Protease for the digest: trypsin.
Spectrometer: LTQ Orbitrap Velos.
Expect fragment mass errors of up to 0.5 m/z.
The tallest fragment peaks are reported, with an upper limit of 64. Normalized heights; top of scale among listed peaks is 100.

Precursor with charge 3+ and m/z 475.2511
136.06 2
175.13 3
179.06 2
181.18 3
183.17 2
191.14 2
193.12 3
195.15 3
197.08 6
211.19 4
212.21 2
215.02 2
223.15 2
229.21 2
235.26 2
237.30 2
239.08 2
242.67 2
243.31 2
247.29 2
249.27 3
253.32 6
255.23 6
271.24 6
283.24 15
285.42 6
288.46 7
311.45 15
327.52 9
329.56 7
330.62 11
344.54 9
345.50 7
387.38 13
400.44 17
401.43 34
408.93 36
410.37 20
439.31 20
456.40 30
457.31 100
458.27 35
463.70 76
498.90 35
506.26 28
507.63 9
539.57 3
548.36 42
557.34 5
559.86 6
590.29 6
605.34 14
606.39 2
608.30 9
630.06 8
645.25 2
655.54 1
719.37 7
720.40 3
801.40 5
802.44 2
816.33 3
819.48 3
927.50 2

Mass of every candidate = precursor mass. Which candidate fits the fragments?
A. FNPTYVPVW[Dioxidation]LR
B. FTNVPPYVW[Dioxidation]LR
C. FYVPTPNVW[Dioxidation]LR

C - FYVPTPNVW[Dioxidation]LR.

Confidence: probable
What each peak is:
175.13: y1
288.46: y2
506.26: y3
605.34: y4
408.93: y6++
311.45: b2
608.30: b5
819.48: b7
498.90: y8-H2O++
344.54: b6-H2O++
401.43: b7-H2O++
283.24: a2
410.37: b3 or b7++
507.63: b4 or y8++
606.39: y4 iso1